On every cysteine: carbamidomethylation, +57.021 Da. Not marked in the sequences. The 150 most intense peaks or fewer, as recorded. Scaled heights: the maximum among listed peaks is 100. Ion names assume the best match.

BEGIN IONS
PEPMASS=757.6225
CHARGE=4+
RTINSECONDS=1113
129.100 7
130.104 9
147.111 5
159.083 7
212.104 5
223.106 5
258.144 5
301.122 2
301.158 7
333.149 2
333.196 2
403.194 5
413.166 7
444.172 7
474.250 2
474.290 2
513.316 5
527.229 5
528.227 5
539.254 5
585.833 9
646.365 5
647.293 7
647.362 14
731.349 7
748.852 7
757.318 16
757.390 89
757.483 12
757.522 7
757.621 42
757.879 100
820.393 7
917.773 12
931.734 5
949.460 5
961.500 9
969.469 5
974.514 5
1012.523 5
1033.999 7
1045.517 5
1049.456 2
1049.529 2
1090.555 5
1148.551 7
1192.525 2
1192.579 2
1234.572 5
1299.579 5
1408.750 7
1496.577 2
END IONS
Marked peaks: 147.111 y1 +K, 820.393 y7, 1192.579 y10 +DKE, 647.293 y11++ +T, 969.469 y17++, 1033.999 y18++ +E, 647.362 b5, 961.500 b7 +WQ, 1090.555 b8 +E, 731.349 y6-H2O, 757.621 parent++++, 444.172 internal ADEQ, 757.879 parent++++ isotope
Candidate: TREFLWQEGHTVHLTDKEADEQVMK, 90%
Modifications: none
Monoisotopic mass: 3026.4556 Da
Error: +1.7 ppm
Share of listed intensity explained: 42%
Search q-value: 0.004
Observed mass: 3026.461 Da
Residues the ladder does not order: T1-L5, W6-Q7, G9-L14, D16-E18, A19-M24

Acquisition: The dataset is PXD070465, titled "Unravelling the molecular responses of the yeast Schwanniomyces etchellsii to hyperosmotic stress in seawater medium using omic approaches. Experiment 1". Conditions of this sample: organism: Schwanniomyces etchellsii; strain: CECT 11406; material: yeast cells. The digest was prepared with trypsin. The instrument was TripleTOF 6600+.